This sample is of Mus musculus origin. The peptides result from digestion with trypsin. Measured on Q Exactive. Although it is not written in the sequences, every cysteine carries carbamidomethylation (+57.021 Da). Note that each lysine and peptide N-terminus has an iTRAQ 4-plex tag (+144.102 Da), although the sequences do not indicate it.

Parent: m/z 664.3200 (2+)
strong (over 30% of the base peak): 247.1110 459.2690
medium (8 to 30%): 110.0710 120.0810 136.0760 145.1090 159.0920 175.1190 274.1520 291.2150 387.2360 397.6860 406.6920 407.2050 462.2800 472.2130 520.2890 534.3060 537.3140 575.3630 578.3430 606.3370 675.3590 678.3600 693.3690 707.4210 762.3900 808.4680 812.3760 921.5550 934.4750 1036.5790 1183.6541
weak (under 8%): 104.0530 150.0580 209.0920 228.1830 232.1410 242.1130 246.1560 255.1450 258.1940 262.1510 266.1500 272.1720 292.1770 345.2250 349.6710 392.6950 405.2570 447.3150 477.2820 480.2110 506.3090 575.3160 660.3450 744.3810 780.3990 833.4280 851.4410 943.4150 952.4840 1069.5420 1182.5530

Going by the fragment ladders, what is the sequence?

The precursor at m/z 664.3200, charge 2+, has a neutral mass of 1326.625 Da.

b series | from N-terminus | start H+ (1.007):
b1 232.1410: +231.1337 = S with the terminal +144.10
b2 345.2250: +113.0840 = L/I
b3 459.2690: +114.0440 = N
b4 606.3370: +147.0680 = F
b5 693.3690: +87.0320 = S
b6 780.3990: +87.0300 = S
b7 851.4410: +71.0420 = A
b8 952.4840: +101.0430 = T
From the last b ion up to MH+ less water: 357.14 = a stretch that the mass alone does not identify

Sequence with mass gaps: SLNFSSAT{357.14}. Leu and Ile weigh the same, so both are written L.

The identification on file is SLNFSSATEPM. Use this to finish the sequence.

357.14 = EPM (calculated 357.136)
Whole peptide: calculated 1326.625 Da, measured 1326.625.

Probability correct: 0.99
Matched peaks: 150.0580 [y1], 247.1110 [y2], 232.1410 [b1], 345.2250 [b2], 459.2690 [b3], 606.3370 [b4], 693.3690 [b5], 780.3990 [b6], 851.4410 [b7], 952.4840 [b8], 675.3590 [b5-H2O], 762.3900 [b6-H2O], 833.4280 [b7-H2O], 934.4750 [b8-H2O], 578.3430 [a4], 104.0530 [imm(M)], 120.0810 [imm(F)], 145.1090 [whole tag]